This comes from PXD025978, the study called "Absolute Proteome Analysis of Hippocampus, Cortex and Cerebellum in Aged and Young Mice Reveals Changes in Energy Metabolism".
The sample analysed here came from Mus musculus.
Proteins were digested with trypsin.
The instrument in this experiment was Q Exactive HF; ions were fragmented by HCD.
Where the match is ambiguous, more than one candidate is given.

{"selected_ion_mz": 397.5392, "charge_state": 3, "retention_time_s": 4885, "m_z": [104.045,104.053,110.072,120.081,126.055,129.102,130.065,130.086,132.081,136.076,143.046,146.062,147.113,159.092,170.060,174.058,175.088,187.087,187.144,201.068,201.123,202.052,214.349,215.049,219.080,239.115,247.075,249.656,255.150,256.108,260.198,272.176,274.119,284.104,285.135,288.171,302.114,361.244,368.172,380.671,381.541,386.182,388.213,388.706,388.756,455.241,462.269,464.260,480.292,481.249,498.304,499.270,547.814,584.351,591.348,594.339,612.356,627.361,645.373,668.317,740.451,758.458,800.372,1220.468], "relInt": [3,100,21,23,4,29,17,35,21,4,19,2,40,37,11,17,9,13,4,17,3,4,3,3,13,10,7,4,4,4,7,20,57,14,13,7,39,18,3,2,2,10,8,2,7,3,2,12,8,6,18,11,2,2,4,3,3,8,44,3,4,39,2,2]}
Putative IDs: {"MDWIFHTIK": "confident, 99%"}
Modifications: none | Formula: C57H83N13O13S | Calculated mass: 1189.5954 Da | Explained intensity: 70% | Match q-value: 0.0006 | Source protein: Phosphatidylinositol 4,5-bisphosphate 3-kinase catalytic subunit alpha isoform (Pik3ca, P42337) | Residues: 1055-1063 | Organism: Mus musculus | Order not shown by the fragments: M1-D2
Identified fragments:
104.05 M immonium
274.12 int. DW-CO
645.37 y5
147.11 y1
758.46 y6
302.11 int. DW
159.09 W immonium
130.09 y1-NH3
129.10 y1-H2O
120.08 F immonium
110.07 H immonium
498.30 y4
361.24 y3
285.14 int. FH
219.08 a2
464.26 y7-NH3++
499.27 int. IFHT
386.18 int. FHT
239.12 int. HT
627.36 y5-H2O
480.29 y4-H2O
260.20 y2
247.08 b2
249.66 y4++
740.45 y6-H2O
368.17 int. FHT-H2O